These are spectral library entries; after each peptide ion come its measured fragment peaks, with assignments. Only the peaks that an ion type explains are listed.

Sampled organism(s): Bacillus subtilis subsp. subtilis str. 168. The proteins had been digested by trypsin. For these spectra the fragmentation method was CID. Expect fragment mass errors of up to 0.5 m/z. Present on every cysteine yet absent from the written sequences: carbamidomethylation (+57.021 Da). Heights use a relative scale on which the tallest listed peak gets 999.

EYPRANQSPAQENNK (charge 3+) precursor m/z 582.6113
265.2 53 a2
293.1 102 b2
372.2 55 b3-H2O
400.8 559 y7²⁺
421.4 467 b7-H2O²⁺
430.2 53 b7²⁺
444.4 69 y8²⁺
464.9 604 b8-H2O²⁺
473.8 204 b8²⁺
504.3 217 y4
508.3 55 y9²⁺
522.3 68 b9²⁺
565.3 440 y10²⁺
632.4 78 y5
713.3 56 b6-H2O
727.7 524 y13²⁺
800.4 999 y7 or b14²⁺
841.5 200 b7-H2O
887.6 121 y8
928.5 259 b8-H2O
929.6 82 b8-H2O 13C
How sure: 0.99

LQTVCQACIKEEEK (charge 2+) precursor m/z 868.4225
276.1 307 y2
534.5 226 y4
648.0 200 y10²⁺
662.3 500 y5
730.3 271 b6
748.2 999 y12²⁺
775.8 393 y6
776.7 185 y6 13C
935.7 374 y7
1006.7 320 y8
1007.6 192 y8 13C
1134.6 205 y9
1277.7 223 y10-NH3
1294.7 636 y10
1295.6 310 y10 13C
1313.7 237 b11-H2O
1375.8 149 y11-H2O
1376.7 143 y11-H2O 13C
1393.9 204 y11
1460.8 209 b12
1590.0 287 b13
1591.1 154 b13 13C
How sure: 0.99

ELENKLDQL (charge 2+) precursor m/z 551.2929
225.0 150 b2-H2O
242.2 148 y2-H2O
243.2 216 b2
260.1 211 y2
354.2 230 b3-H2O
357.2 100 y3-H2O
358.2 205 y3-NH3
372.2 129 b3
375.2 345 y3
430.4 151 y7²⁺
468.3 249 b4-H2O
470.3 159 y4-H2O
488.2 279 y4
542.2 999 prec-H2O²⁺
599.4 282 y5-NH3
709.4 880 b6-H2O
710.6 128 b6-H2O 13C
727.4 112 b6
730.5 540 y6
824.4 886 b7-H2O
842.5 238 b7
859.6 418 y7
952.6 840 b8-H2O
953.6 167 b8-H2O 13C
970.5 160 b8
How sure: 0.99

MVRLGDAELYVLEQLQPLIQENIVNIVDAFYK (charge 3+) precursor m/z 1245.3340
528.4 289 y4
643.4 426 y5
742.4 507 y6
855.5 273 y7
866.4 227 b15²⁺
939.0 873 y16²⁺
969.6 462 y8
1002.8 305 y17²⁺
1068.7 551 y9
1220.4 371 b21²⁺
1230.9 306 b11-NH3
1295.9 284 y11
1360.9 361 b12
1375.6 377 y23²⁺
1424.9 567 y12
1426.0 301 y12 13C
1546.6 676 b27²⁺
1552.9 628 y13
1553.9 398 y13 13C
1600.1 235 b14-H2O
1618.0 405 b14 or y28²⁺
1713.4 310 b30²⁺
1731.1 258 b15
1859.2 999 b16
1860.4 374 b16 13C
How sure: 0.99

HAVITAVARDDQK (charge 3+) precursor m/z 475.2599
209.0 105 b2
258.1 173 y2-NH3
275.2 106 y2
290.1 34 b3-H2O
308.2 48 b3
421.4 30 b4
460.5 85 b9²⁺
502.3 61 y9²⁺
558.8 36 y10²⁺
575.5 999 b11²⁺
593.4 32 b6
608.6 231 y11²⁺
639.4 44 b12²⁺
644.1 173 y12²⁺
732.4 37 y6
How sure: 0.99